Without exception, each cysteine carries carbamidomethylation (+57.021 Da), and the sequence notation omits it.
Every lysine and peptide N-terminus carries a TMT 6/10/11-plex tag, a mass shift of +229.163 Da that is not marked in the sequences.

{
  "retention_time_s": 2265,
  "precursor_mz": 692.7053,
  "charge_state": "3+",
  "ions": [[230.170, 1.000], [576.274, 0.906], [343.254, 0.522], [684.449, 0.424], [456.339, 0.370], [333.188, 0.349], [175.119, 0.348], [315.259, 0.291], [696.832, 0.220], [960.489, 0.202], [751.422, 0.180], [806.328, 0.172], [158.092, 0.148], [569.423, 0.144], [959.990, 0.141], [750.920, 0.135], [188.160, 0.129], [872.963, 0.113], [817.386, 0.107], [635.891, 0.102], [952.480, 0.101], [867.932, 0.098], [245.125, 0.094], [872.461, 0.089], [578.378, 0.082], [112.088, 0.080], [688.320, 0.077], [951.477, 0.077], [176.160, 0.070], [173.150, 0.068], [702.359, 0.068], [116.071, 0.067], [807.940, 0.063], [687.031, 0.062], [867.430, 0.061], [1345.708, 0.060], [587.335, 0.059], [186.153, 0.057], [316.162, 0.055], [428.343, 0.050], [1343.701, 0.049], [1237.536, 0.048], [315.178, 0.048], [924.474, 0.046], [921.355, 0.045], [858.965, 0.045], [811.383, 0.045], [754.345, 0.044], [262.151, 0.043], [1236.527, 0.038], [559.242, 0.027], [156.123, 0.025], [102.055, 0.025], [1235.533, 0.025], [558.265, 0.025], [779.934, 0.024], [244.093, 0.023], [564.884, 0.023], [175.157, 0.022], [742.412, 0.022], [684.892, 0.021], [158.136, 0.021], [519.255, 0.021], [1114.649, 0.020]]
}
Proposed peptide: LLLDNKDDN(deam)GGEASR
Conf.: very high
Precursor error: +1.9 ppm
Intensity explained: 82%
Bond coverage: 12 of 14
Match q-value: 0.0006
Protein: E3 ubiquitin-protein ligase RNF123 (Rnf123, Q5XPI3)
Protein positions: 510-524
Observed mass: 2075.094 Da
Peak annotations: 102.06 = imm. E, 112.09 = imm. R-NH3, 158.09 = y1-NH3, 175.12 = y1, 230.17 = whole tag, 244.09 = int. GGE, 245.13 = y2-NH3, 262.15 = y2, 315.18 = y3-H2O, 315.26 = a1, 316.16 = y3-NH3, 333.19 = y3, 343.25 = b1, 428.34 = a2, 456.34 = b2, 519.26 = y5, 558.27 = y6-H2O, 559.24 = y6-NH3, 569.42 = b3, 576.27 = y6, 578.38 = b6^2+, 587.34 = int. DNK, 635.89 = b7^2+, 684.45 = b4, 684.89 = b8-NH3^2+, 687.03 = p-NH3^3+, 688.32 = y11-NH3^2+, 696.83 = y11^2+, 702.36 = int. DNKD, 742.41 = b9-NH3^2+, 750.92 = b9^2+, 751.42 = b9^2+ isotope, 754.35 = y12^2+, 806.33 = y8, 807.94 = b11^2+, 867.43 = y14^2+, 867.93 = y14^2+ isotope, 872.46 = b12^2+, 872.96 = b12^2+ isotope, 921.36 = y9

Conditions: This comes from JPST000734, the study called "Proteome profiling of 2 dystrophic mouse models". The sample under study is from Mus musculus. The sample: strain: C57BL/6 background; material: tibialis anterior muscle; health: mixed: healthy and Duchenne muscular dystrophy models; time: 80 weeks of age; multiplexed genotypes: wild type, mdx, mdx52 (3 mice each); fraction: IEF fraction 19. Proteolysis: trypsin. Run on Q Exactive, fragmented with HCD.